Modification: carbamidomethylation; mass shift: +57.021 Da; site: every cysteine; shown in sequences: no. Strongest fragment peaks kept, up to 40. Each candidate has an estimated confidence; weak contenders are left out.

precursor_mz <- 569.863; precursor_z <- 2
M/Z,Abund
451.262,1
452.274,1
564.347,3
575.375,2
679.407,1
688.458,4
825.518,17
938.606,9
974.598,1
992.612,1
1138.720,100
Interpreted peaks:
mz,ion
575.375,y4
688.458,y5
825.518,y6
938.606,y7
451.262,b4
564.347,b5
992.612,b8
974.598,b8-H2O
1138.720,parent
Shortlist:
#1 SLIHLK(+86.04)TLK | 0.45
#2 SLLHLK(+86.04)TIK | 0.45
I/L variants: identical fragment masses.
Precursor neutral mass: 1137.711 Da

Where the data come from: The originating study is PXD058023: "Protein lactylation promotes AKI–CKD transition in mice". The sample was taken from Mus musculus. The sample: material: kidney. The enzyme used for digestion was trypsin. Instrument used: timsTOF Pro. Peaks come from MaxQuant's processed lists, in which most multiply charged fragments are given as 1+.